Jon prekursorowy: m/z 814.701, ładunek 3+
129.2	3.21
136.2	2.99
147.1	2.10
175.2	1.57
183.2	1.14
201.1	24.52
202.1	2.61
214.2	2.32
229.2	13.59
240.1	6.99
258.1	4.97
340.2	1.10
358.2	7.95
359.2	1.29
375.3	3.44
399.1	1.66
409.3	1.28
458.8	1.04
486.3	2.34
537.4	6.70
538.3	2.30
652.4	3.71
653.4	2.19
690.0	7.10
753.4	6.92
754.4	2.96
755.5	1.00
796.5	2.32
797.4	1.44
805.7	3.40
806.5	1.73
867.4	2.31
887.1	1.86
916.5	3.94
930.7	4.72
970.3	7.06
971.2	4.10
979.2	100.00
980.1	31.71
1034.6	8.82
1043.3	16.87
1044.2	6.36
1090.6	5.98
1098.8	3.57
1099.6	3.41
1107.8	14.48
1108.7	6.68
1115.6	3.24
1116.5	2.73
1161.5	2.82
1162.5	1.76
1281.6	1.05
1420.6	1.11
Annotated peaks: 136.2 immonium Y, 175.2 y1, 201.1 a2, 229.2 b2, 358.2 b3, 359.2 b3+i, 409.3 y3, 486.3 b4, 537.4 y4, 538.3 y4+i, 753.4 y6, 754.4 y6+i, 796.5 y13-H2O^2, 805.7 y13^2, 916.5 y7, 930.7 y15^2, 979.2 y16^2, 1043.3 y17^2, 1090.6 y9, 1107.8 y18^2, 1161.5 y10, 1162.5 y10+i, 1281.6 b10
Suggested sequence: DLEQPSYRYEASSYTDQFSR [99%]
Backbone bonds with an ion: 12 of 19 | Source protein: Netrin receptor UNC5 (Tjp1, Q91YW2) | Residues: 45-64 | Protein's organism: Mus musculus

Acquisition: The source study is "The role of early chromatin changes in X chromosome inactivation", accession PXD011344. The sample is from Mus musculus. Experimental condition: strain: TX1072 female embryonic stem cell line or derived clone; material: embryonic stem cell nuclear extract; extract: anti-FLAG immunoprecipitation, on-bead digest. Proteins were subjected to digestion with trypsin. Fragment spectra were generated by HCD and measured on Orbitrap Fusion. The fragment scans are low resolution (about ±0.5 m/z).